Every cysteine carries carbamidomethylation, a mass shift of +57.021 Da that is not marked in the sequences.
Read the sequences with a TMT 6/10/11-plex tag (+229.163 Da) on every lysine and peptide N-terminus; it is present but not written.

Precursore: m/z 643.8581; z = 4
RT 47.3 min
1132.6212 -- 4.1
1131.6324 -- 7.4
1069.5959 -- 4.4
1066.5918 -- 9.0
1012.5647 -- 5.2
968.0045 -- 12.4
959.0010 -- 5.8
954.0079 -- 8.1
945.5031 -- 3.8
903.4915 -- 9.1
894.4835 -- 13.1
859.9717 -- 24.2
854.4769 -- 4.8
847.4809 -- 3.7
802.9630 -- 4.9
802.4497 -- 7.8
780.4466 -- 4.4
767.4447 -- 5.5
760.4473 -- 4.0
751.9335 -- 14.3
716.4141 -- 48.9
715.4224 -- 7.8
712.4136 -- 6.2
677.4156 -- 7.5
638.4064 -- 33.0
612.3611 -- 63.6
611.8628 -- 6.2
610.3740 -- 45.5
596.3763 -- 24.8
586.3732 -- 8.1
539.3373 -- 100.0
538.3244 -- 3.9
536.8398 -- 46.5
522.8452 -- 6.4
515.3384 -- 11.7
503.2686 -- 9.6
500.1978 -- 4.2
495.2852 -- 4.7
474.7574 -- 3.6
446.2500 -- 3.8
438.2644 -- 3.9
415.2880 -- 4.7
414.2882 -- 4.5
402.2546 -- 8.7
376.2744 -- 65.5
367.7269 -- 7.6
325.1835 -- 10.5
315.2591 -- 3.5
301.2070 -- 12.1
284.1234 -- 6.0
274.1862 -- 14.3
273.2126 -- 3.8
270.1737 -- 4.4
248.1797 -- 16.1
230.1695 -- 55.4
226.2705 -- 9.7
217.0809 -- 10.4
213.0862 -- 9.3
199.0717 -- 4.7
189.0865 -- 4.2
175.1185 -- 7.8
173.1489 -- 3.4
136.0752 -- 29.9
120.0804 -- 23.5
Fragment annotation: 376.27 = y1 | 539.34 = y2 | 270.17 = y2++ | 638.41 = y3 | 767.44 = y4 | 854.48 = y5 | 301.21 = b1 | 402.25 = b2 | 515.34 = b3 | 586.37 = b4 | 715.42 = b5 | 536.84 = b6++ | 610.37 = b7++ | 716.41 = b9++ | 751.93 = b10++ | 802.45 = b11++ | 859.97 = b12++ | 903.49 = b13++ | 968.00 = b14++ | 894.48 = b13-H2O++ | 959.00 = b14-H2O++ | 273.21 = a1 | 189.09 = int(TD-CO) | 199.07 = int(TD-H2O) | 213.09 = int(PD) | 217.08 = int(TD) | 284.12 = int(PDA) | 500.20 = int(PDATD) | 120.08 = F immonium | 136.08 = Y immonium | 230.17 = cleaved tag
Putative peptide: ATLAEKFPDATDSEVYK
Confidence: almost certain, 99%
Modifications: only the fixed ones | Chemical formula: C108[13C]12H189N22[15N]3O36 | Theoretical neutral mass: 2571.4041 Da | Precursor error: -0.3 ppm | Organism: Homo sapiens

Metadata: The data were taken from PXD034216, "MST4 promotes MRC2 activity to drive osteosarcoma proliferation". The sample originates from Homo sapiens. Proteins were proteolysed with trypsin. These are HCD spectra acquired on Orbitrap Fusion.